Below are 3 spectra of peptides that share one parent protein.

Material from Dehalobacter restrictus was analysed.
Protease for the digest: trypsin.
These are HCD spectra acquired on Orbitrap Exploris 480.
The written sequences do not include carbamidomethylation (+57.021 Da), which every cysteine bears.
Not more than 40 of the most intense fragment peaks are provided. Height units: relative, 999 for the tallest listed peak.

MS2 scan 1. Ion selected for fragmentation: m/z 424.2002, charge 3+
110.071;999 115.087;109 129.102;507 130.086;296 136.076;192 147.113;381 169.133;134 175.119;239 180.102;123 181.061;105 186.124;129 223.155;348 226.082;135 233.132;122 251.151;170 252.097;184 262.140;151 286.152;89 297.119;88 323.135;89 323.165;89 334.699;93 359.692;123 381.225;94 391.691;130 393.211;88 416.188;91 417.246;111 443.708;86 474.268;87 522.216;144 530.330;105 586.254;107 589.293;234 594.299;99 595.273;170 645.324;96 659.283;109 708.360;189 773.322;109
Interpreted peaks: 147.113 -> y1, 262.140 -> y2, 659.283 -> y5, 773.322 -> y6, 443.708 -> y7^2+, 129.102 -> y1-18, 130.086 -> y1-17, 226.082 -> b2-17, 297.119 -> b3-17, 594.299 -> b6-18, 286.152 -> a3, 110.071 -> immonium H
Call: QNAALNHMEDK (99%)

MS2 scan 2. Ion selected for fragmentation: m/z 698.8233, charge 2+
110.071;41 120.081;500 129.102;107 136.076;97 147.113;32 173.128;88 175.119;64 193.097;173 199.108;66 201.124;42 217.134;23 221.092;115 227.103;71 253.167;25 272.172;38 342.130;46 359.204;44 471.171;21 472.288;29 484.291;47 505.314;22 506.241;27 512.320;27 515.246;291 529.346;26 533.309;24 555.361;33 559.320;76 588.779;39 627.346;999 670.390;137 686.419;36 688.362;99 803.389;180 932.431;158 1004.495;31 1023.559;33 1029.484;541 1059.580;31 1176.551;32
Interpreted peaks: 175.119 -> y1, 272.172 -> y2, 359.204 -> y3, 472.288 -> y4, 559.320 -> y5, 688.362 -> y6, 803.389 -> y7, 932.431 -> y8, 1029.484 -> y9, 515.246 -> y9^2+, 1176.551 -> y10, 588.779 -> y10^2+, 221.092 -> b2, 506.241 -> y9-18^2+, 193.097 -> a2, 173.128 -> int SL-28, 199.108 -> int PE-28, 201.124 -> int SL, 227.103 -> int PE, 342.130 -> int PED, 471.171 -> int PEDE, 120.081 -> immonium F, 136.076 -> immonium Y
Call: GYFPEDESLSPR (99%)

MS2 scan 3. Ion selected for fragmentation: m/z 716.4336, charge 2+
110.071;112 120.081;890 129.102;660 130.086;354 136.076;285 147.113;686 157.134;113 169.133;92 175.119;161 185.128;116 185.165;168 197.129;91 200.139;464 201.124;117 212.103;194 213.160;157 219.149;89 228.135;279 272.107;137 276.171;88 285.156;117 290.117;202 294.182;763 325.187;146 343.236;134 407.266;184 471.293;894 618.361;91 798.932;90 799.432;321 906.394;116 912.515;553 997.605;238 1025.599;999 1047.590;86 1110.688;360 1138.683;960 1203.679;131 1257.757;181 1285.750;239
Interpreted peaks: 147.113 -> y1, 294.182 -> y2, 407.266 -> y3, 185.128 -> b2, 799.432 -> b7, 912.515 -> b8, 1025.599 -> b9, 1138.683 -> b10, 1285.750 -> b11, 129.102 -> y1-18, 130.086 -> y1-17, 276.171 -> y2-18, 157.134 -> a2, 997.605 -> a9, 1110.688 -> a10, 1257.757 -> a11, 201.124 -> int SL, 120.081 -> immonium F
Call: IASLREELLLFK (99%)

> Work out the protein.
Ribosomal protein L11 methyltransferase (prmA, A0A857DGT3).

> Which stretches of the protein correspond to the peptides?
GYFPEDESLSPR (65-76), IASLREELLLFK (77-88), QNAALNHMEDK (212-222).

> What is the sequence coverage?
Coverage: 35 of 308 residues, 11%.